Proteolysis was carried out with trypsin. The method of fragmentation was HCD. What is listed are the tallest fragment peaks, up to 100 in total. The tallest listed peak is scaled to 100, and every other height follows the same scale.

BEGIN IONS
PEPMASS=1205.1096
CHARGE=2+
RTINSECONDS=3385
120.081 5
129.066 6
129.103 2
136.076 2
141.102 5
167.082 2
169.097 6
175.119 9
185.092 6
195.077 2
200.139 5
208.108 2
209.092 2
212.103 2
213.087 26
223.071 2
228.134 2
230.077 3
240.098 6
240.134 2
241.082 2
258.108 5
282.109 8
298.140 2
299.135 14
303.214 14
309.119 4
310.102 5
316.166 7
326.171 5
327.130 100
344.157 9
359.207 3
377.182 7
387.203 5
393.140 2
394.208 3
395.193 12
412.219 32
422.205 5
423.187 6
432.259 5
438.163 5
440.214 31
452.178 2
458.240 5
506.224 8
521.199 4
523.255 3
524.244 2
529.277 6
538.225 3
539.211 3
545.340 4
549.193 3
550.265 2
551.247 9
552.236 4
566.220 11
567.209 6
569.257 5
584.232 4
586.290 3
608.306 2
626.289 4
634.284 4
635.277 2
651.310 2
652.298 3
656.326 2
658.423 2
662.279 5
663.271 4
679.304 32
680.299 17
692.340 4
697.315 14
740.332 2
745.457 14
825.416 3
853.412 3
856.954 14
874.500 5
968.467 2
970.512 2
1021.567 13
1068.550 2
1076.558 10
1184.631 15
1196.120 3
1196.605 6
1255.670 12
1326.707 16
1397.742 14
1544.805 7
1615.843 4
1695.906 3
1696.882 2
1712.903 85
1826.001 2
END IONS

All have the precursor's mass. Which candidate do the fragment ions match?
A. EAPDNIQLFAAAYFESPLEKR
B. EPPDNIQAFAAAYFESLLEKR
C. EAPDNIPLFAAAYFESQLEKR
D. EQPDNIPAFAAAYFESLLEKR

Best fit: D

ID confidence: confident
Fragment matches: y1 (175.12) | y2 (303.21) | y3 (432.26) | y4 (545.34) | y5 (658.42) | y6 (745.46) | y7 (874.50) | y8 (1021.57) | y9 (1184.63) | y10 (1255.67) | y11 (1326.71) | y12 (1397.74) | y13 (1544.81) | y14 (1615.84) | y15 (1712.90) | y15(2+) (856.95) | y16 (1826.00) | y17(2+) (970.51) | y19(2+) (1076.56) | b2 (258.11) | b5 (584.23) | b6 (697.32) | b2-18 (240.10) | b2-17 (241.08) | b4-18 (452.18) | b5-18 (566.22) | b5-17 (567.21) | b6-18 (679.30) | precursor-17(2+) (1196.61) | int(PA-28) (141.10) | int(PA) (169.10) | int(PD-28) (185.09) | int(NI-28) (200.14) | int(PD) (213.09) | int(NI) (228.13) | int(DN) (230.08) | int(PAF) (316.17) | int(PDN) (327.13) | int(AAAY) (377.18) | int(PAFA) (387.20) | int(PDNI) (440.21) | int(PAFAA) (458.24) | int(PAFAAA) (529.28) | int(PDNIPA) (608.31) | Imm-F (120.08) | Imm-Y (136.08)